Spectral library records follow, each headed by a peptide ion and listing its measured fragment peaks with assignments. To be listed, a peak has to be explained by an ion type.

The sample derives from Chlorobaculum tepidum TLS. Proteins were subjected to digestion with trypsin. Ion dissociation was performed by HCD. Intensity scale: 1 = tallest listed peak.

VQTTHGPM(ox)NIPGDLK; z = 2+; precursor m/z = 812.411
productMz:211.108 | int:0.091 | id:b_2-17,
productMz:228.134 | int:0.166 | id:b_2,
productMz:239.113 | int:0.051 | id:int. TH,
productMz:242.185 | int:0.049 | id:y_2-18,
productMz:260.197 | int:0.422 | id:y_2,
productMz:270.108 | int:0.426 | id:int. PGD,
productMz:311.171 | int:0.059 | id:b_3-18,
productMz:375.225 | int:0.058 | id:y_3,
productMz:383.193 | int:0.176 | id:int. IPGD,
productMz:412.217 | int:0.055 | id:b_4-18,
productMz:416.160 | int:0.048 | id:int. GPM(ox)N,
productMz:432.245 | int:0.074 | id:y_4,
productMz:491.726 | int:0.051 | id:b_9^2,
productMz:511.289 | int:0.137 | id:y_5-18,
productMz:529.298 | int:1.000 | id:y_5,
productMz:539.293 | int:0.139 | id:a_5,
productMz:549.274 | int:0.049 | id:b_5-18,
productMz:567.289 | int:0.127 | id:b_5,
productMz:597.802 | int:0.064 | id:y_11^2,
productMz:606.297 | int:0.054 | id:b_6-18,
productMz:624.312 | int:0.120 | id:b_6,
productMz:639.316 | int:0.049 | id:y_12-18^2,
productMz:804.399 | int:0.105 | id:b_8-64,
productMz:868.393 | int:0.083 | id:b_8,
productMz:918.443 | int:0.185 | id:b_9-64,
productMz:936.515 | int:0.105 | id:y_9-64,
productMz:982.441 | int:0.295 | id:b_9,
productMz:993.535 | int:0.256 | id:y_10-64,
productMz:1000.512 | int:0.050 | id:y_9,
productMz:1031.529 | int:0.235 | id:b_10-64,
productMz:1057.533 | int:0.156 | id:y_10,
productMz:1067.526 | int:0.144 | id:a_10,
productMz:1095.526 | int:0.263 | id:b_10,
productMz:1130.591 | int:0.153 | id:y_11-64,
productMz:1364.625 | int:0.130 | id:b_13
Confidence: 0.99

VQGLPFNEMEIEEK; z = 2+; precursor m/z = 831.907
productMz:186.087 | int:0.109 | id:int. QG,
productMz:211.108 | int:0.158 | id:b_2-17,
productMz:217.133 | int:0.080 | id:int. PF-28,
productMz:228.134 | int:0.549 | id:b_2,
productMz:244.092 | int:0.059 | id:int. NE,
productMz:245.128 | int:0.044 | id:int. PF,
productMz:258.145 | int:0.056 | id:y_2-18,
productMz:261.091 | int:0.028 | id:int. EM,
productMz:268.129 | int:0.097 | id:b_3-17,
productMz:276.155 | int:0.047 | id:y_2,
productMz:285.156 | int:1.000 | id:b_3,
productMz:299.171 | int:0.080 | id:int. QGL,
productMz:359.172 | int:0.133 | id:int. PFN,
productMz:375.132 | int:0.042 | id:int. NEM,
productMz:387.188 | int:0.047 | id:y_3-18,
productMz:405.198 | int:0.043 | id:y_3,
productMz:488.214 | int:0.225 | id:int. PFNE,
productMz:504.177 | int:0.059 | id:int. NEME,
productMz:518.282 | int:0.091 | id:y_4,
productMz:619.255 | int:0.082 | id:int. PFNEM,
productMz:629.312 | int:0.028 | id:y_5-18,
productMz:633.289 | int:0.056 | id:y_10^2,
productMz:647.323 | int:0.044 | id:y_5,
productMz:748.296 | int:0.260 | id:int. PFNEME,
productMz:778.364 | int:0.094 | id:y_6,
productMz:907.407 | int:0.030 | id:y_7,
productMz:1021.448 | int:0.105 | id:y_8,
productMz:1168.518 | int:0.068 | id:y_9,
productMz:1247.560 | int:0.038 | id:y_10-18,
productMz:1248.537 | int:0.034 | id:y_10-17,
productMz:1265.570 | int:0.752 | id:y_10,
productMz:1435.677 | int:0.121 | id:y_12
Confidence: 0.99

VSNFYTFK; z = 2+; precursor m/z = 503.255
productMz:187.108 | int:0.321 | id:b_2,
productMz:294.181 | int:0.555 | id:y_2,
productMz:301.150 | int:0.127 | id:b_3,
productMz:349.151 | int:0.468 | id:int. SNF,
productMz:395.230 | int:0.473 | id:y_3,
productMz:558.292 | int:0.514 | id:y_4,
productMz:705.358 | int:0.491 | id:y_5,
productMz:819.401 | int:0.535 | id:y_6,
productMz:889.415 | int:0.200 | id:y_7-17,
productMz:906.434 | int:1.000 | id:y_7
Confidence: 0.99

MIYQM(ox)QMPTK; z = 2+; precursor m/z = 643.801
productMz:181.097 | int:0.053 | id:int. PT-18,
productMz:199.107 | int:0.089 | id:int. PT,
productMz:217.137 | int:1.000 | id:a_2,
productMz:245.132 | int:0.245 | id:b_2,
productMz:248.160 | int:0.088 | id:y_2,
productMz:276.102 | int:0.089 | id:int. QM(ox),
productMz:292.129 | int:0.107 | id:int. YQ,
productMz:327.203 | int:0.068 | id:y_3-18,
productMz:345.213 | int:0.394 | id:y_3,
productMz:407.143 | int:0.070 | id:int. M(ox)QM,
productMz:476.253 | int:0.115 | id:y_4,
productMz:567.221 | int:0.065 | id:int. YQM(ox)Q,
productMz:587.287 | int:0.091 | id:y_5-17,
productMz:604.312 | int:0.098 | id:y_5,
productMz:687.350 | int:0.151 | id:y_6-64,
productMz:751.346 | int:0.176 | id:y_6,
productMz:815.410 | int:0.090 | id:y_7-64,
productMz:862.380 | int:0.105 | id:y_7-17,
productMz:879.409 | int:0.067 | id:y_7,
productMz:978.471 | int:0.344 | id:y_8-64,
productMz:1042.470 | int:0.284 | id:y_8,
productMz:1091.552 | int:0.068 | id:y_9-64
Confidence: 0.99

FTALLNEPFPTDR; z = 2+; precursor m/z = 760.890
productMz:185.128 | int:0.050 | id:int. AL,
productMz:199.180 | int:0.022 | id:int. LL-28,
productMz:221.128 | int:0.078 | id:a_2,
productMz:226.083 | int:0.017 | id:int. NE-18,
productMz:227.175 | int:0.022 | id:int. LL,
productMz:228.134 | int:0.045 | id:int. LN,
productMz:231.113 | int:0.433 | id:b_2-18,
productMz:244.093 | int:0.031 | id:int. NE,
productMz:245.129 | int:0.028 | id:int. PF,
productMz:249.124 | int:0.089 | id:b_2,
productMz:286.176 | int:0.114 | id:int. TAL,
productMz:302.150 | int:0.567 | id:b_3-18,
productMz:314.135 | int:0.019 | id:int. PTD,
productMz:320.160 | int:0.172 | id:b_3,
productMz:341.145 | int:0.019 | id:int. NEP,
productMz:357.177 | int:0.029 | id:int. LNE,
productMz:405.250 | int:0.160 | id:a_4,
productMz:415.235 | int:0.056 | id:b_4-18,
productMz:433.245 | int:0.100 | id:b_4,
productMz:471.220 | int:0.109 | id:y_4-17,
productMz:488.247 | int:0.250 | id:y_4,
productMz:528.320 | int:0.027 | id:b_5-18,
productMz:635.314 | int:0.052 | id:y_5,
productMz:715.338 | int:0.054 | id:y_6-17,
productMz:732.367 | int:1.000 | id:y_6,
productMz:843.399 | int:0.099 | id:y_7-18,
productMz:861.409 | int:0.204 | id:y_7,
productMz:958.427 | int:0.094 | id:y_8-17,
productMz:975.452 | int:0.716 | id:y_8,
productMz:1071.508 | int:0.060 | id:y_9-17,
productMz:1088.536 | int:0.598 | id:y_9,
productMz:1201.618 | int:0.147 | id:y_10,
productMz:1272.657 | int:0.205 | id:y_11
Confidence: 0.99

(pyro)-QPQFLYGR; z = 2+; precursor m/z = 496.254
productMz:181.097 | int:0.137 | id:a_2,
productMz:191.082 | int:0.073 | id:b_2-18,
productMz:209.092 | int:0.200 | id:b_2,
productMz:215.114 | int:0.072 | id:y_2-17,
productMz:226.118 | int:0.060 | id:int. PQ,
productMz:232.140 | int:0.419 | id:y_2,
productMz:233.165 | int:0.039 | id:int. FL-28,
productMz:261.159 | int:0.035 | id:int. FL,
productMz:320.125 | int:0.032 | id:b_3-17,
productMz:337.151 | int:1.000 | id:b_3,
productMz:378.177 | int:0.074 | id:y_3-17,
productMz:395.204 | int:0.714 | id:y_3,
productMz:456.223 | int:0.096 | id:a_4,
productMz:484.219 | int:0.085 | id:b_4,
productMz:508.287 | int:0.484 | id:y_4,
productMz:655.355 | int:0.348 | id:y_5,
productMz:766.386 | int:0.137 | id:y_6-17,
productMz:783.414 | int:0.085 | id:y_6
Confidence: 0.99